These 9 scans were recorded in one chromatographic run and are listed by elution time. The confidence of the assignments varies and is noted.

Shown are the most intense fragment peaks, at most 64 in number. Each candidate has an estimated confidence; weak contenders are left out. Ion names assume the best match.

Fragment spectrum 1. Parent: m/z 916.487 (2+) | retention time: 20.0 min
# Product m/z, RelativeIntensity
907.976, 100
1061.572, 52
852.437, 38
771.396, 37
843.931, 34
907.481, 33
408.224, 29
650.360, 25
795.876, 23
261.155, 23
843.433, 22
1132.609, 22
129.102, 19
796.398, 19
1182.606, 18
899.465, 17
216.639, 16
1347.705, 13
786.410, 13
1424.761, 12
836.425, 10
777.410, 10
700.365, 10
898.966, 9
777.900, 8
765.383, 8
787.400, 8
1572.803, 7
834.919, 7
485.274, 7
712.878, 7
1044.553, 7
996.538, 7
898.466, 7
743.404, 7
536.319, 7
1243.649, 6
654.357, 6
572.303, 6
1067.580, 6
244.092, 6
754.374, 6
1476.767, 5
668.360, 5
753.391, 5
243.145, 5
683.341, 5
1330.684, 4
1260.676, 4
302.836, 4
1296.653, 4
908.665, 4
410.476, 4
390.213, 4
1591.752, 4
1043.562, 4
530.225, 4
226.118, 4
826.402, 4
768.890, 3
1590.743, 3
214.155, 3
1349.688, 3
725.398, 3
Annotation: y10 (1260.68), y11 +S (1347.71), y13(2+) +AS (753.39), y15(2+) +PT (852.44), b5 (485.27), b6 +S (572.30), b8(2+) +SR (408.22), b14 (1572.80), b15(2+) +I (843.43), y1-18 (129.10), y10-17 (1243.65), y11-17 (1330.68), y15-17(2+) (843.93), b14-18(2+) (777.90), b15-17(2+) (834.92), precursor-18(2+) (907.48), precursor-17(2+) (907.98)
Best match: KPTASSSRQDKEAWIK
Est. probability: 0.90

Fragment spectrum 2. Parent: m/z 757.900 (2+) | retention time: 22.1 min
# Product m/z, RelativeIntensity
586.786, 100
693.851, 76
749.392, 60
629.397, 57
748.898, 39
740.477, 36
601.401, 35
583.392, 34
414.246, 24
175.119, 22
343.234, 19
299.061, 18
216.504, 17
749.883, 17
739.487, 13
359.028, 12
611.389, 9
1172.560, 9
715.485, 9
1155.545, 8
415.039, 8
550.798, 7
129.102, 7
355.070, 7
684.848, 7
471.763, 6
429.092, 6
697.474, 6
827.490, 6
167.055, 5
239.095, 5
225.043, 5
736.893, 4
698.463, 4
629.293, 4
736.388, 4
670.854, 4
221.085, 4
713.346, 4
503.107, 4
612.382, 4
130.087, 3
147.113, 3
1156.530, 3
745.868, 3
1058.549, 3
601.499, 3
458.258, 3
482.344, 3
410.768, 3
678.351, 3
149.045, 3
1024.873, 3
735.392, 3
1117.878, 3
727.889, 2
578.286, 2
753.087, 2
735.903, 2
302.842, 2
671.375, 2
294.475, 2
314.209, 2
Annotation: y1 +K (147.11), y3 +PV (343.23), y4 +D (458.26), y6 +GR (671.38), y7 +R (827.49), y7(2+) (414.25), y8(2+) +D (471.76), b11 (1172.56), b11(2+) (586.79), b13(2+) +PV (684.85), y1-18 (129.10), y1-17 (130.09), y10-17(2+) (578.29), y12-17(2+) (678.35), b11-17 (1155.55), precursor-18(2+) (748.90), precursor-17(2+) (749.39)
Best match: AASLTEDRGRDPVK
Est. probability: 0.90

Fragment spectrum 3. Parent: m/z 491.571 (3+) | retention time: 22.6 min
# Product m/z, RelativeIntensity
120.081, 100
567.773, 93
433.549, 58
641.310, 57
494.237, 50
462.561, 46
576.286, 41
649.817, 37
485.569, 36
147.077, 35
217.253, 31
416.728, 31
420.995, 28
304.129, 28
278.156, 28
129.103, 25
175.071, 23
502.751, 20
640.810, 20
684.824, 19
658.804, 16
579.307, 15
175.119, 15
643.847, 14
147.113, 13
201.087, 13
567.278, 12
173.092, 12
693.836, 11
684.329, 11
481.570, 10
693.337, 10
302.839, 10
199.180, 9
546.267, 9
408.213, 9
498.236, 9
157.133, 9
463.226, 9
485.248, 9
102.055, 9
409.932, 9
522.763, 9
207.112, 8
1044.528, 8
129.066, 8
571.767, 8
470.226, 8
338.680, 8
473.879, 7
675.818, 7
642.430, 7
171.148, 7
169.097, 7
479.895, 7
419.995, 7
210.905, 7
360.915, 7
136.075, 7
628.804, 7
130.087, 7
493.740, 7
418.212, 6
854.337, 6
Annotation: y1 +R (175.12), y7(2+) (338.68), y8(2+) +R (416.73), y10(2+) +GD (502.75), y11(2+) +F (576.29), y12(2+) +F (649.82), y12(3+) (433.55), y13(2+) +S (693.34), y13(3+) (462.56), b2 +SS (175.07), y8-17(2+) (408.21), y10-17(2+) (494.24), y11-18(2+) (567.28), y11-17(2+) (567.77), y12-18(2+) (640.81), y12-17(2+) (641.31), y13-18(2+) (684.33), y13-17(2+) (684.82), b3-18 (304.13), a2 (147.08), precursor-18(3+) (485.57), F immonium (120.08), y13(2+) isotope (693.84)
Best match: SSFFGDRGSGSRGR
Est. probability: 0.99

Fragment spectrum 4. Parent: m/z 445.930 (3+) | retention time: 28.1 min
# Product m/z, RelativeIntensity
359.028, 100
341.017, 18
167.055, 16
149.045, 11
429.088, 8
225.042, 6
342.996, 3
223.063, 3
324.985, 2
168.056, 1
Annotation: nothing assigned
Best match: VNQIQDHLLKK
Est. probability: 0.60
Not ruled out: anything else (confidence 0.40)

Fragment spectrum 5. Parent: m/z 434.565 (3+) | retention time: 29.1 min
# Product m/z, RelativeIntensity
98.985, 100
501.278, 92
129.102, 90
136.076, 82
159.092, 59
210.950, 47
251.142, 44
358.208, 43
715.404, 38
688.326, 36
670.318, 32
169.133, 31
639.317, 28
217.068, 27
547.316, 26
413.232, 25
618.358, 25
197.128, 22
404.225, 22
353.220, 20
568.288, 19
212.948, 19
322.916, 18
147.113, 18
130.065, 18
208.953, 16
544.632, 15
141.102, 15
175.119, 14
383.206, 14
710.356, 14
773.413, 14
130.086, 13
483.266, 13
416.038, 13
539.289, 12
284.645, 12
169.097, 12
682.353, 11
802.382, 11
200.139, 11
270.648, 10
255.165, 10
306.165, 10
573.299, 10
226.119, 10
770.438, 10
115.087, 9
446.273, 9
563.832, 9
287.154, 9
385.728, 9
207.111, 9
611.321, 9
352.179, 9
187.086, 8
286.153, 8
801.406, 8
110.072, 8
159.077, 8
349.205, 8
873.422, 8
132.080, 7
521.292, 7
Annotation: y1 +R (175.12), y3 +TQ (404.23), y4 +P (501.28), y4(2+) (251.14), b6 (688.33), b7 +L (801.41), y2-17 (286.15), y4-18 (483.27), b6-18 (670.32), a7 (773.41)
Best match: SEREVSLPTQR
Est. probability: 0.90
Likely also present: AKPVWYAGRDPAAAPATGNKK [z=5] - y1 (147.11), b2 (200.14), y4 (446.27), y5 (547.32), y6 (618.36), y7 (715.40)

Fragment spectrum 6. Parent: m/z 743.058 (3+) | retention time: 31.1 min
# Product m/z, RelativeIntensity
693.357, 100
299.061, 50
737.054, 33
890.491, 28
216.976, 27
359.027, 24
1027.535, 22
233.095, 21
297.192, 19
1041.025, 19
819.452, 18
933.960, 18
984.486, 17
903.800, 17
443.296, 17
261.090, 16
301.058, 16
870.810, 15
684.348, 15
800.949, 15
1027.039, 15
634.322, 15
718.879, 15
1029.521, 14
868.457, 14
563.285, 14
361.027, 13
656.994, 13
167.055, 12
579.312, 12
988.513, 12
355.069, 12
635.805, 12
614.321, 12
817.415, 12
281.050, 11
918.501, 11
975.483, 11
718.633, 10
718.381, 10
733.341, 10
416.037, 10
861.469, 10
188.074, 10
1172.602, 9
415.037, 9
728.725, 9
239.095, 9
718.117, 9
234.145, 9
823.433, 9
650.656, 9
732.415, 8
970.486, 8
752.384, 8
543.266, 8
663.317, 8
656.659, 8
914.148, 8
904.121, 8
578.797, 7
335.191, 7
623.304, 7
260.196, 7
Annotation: y2 +LK (260.20), y8 (861.47), y9 +G (918.50), y17(2+) (868.46), b7 (817.42), b11 (1172.60), b18(2+) (933.96), b19(2+) +T (984.49), b20(2+) +L (1041.03), b9-17 (970.49), b19-18(2+) (975.48), precursor-18(3+) (737.05)
Best match: TSFRPVEVAGQHGGRSAETLK
Est. probability: 0.90

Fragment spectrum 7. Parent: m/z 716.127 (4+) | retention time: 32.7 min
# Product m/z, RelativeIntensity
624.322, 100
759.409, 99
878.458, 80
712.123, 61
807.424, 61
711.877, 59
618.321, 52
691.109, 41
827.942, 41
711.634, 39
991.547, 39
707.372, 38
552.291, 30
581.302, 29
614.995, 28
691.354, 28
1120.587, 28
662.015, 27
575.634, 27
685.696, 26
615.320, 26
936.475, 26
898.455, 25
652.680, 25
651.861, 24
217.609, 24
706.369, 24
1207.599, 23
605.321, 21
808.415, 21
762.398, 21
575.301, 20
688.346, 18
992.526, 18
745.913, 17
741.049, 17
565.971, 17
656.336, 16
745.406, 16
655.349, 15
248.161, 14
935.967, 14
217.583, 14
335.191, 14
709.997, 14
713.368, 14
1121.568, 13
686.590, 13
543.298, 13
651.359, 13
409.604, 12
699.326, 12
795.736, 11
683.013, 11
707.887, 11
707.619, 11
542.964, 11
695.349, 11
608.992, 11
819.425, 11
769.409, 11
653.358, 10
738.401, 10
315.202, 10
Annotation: y2 +TK (248.16), y3 +S (335.19), y6 +QAA (605.32), y7 +T (706.37), y8 +T (807.42), y9 +A (878.46), y10 +I (991.55), y11 +E (1120.59), y12 +S (1207.60), y19(3+) (655.35), b6 (769.41), b7 +E (898.46), b13(2+) (759.41), b14(2+) +H (827.94), b14(3+) (552.29), b15(3+) +S (581.30), b16(2+) +E (935.97), b16(3+) (624.32), b17(2+) +I (992.53), b17(3+) (662.02), b18(3+) +A (685.70), b21(3+) +TTQ (795.74), b22(3+) +A (819.43), precursor-18(4+) (711.63), precursor-17(4+) (711.88), precursor-17(4+) isotope (712.12), b16(2+) isotope (936.48)
Best match: LQRLEEEHRAALAHSEIATTQAASTK
Est. probability: 0.99

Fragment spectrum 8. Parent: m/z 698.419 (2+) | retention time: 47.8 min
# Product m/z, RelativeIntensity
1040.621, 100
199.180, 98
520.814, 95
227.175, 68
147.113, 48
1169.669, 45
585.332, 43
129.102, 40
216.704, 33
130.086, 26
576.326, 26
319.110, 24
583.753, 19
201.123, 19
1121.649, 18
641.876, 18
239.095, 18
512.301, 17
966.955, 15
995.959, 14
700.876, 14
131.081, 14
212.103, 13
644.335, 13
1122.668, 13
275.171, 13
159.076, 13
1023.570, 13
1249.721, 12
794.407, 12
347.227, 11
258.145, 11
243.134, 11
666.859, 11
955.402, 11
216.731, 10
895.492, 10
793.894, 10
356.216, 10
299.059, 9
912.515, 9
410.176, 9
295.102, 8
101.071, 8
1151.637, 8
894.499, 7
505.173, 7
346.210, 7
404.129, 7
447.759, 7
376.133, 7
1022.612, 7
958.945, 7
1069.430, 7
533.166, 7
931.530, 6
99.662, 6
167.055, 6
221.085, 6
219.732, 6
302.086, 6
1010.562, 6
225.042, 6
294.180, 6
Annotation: y1 +K (147.11), y2 +Q (275.17), b2 +KE (258.15), b5 +KAQ (585.33), b10 (1121.65), b11 +Q (1249.72), y1-18 (129.10), y1-17 (130.09), Q immonium (101.07)
Best match: KEKAQLLVNPQK
Est. probability: 0.90

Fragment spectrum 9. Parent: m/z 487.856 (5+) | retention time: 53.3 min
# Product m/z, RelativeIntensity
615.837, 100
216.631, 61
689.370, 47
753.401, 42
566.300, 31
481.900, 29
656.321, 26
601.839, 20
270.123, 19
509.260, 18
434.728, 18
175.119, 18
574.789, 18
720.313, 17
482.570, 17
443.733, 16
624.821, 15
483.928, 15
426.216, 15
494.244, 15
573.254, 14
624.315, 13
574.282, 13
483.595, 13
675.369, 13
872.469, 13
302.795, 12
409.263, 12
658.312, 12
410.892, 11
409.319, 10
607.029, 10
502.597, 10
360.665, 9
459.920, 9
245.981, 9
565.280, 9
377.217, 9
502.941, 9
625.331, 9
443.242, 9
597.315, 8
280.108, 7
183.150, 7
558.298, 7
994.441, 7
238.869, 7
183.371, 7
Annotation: y1 +R (175.12), y3 +NH (426.22), y4 +M(ox) (573.25), y5 +F (720.31), y5(2+) (360.67), y8(2+) +GPI (494.24), b10(2+) (566.30), b11(2+) +V (615.84), b11(3+) (410.89), b12(2+) +F (689.37), b12(3+) (459.92), b13(3+) +A (483.60), b14(2+) +G (753.40), b14(3+) (502.60), y4-64 (509.26), y5-64 (656.32), b13(3+) isotope (483.93)
Best match: HRLEDGRGPLVFAGPIFM(ox)NHR
Est. probability: 0.90

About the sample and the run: The biological material was derived from Mus musculus. Sample conditions: strain: NRAS-mutated mouse melanoma cells; material: cultured melanoma cells; medium: HAM F-12 with 10% fetal bovine serum; extract: anti-ARAF immunoprecipitation, on-bead tryptic digest. The proteins underwent trypsin digestion. Fragmentation by HCD; spectra measured on Q Exactive HF-X.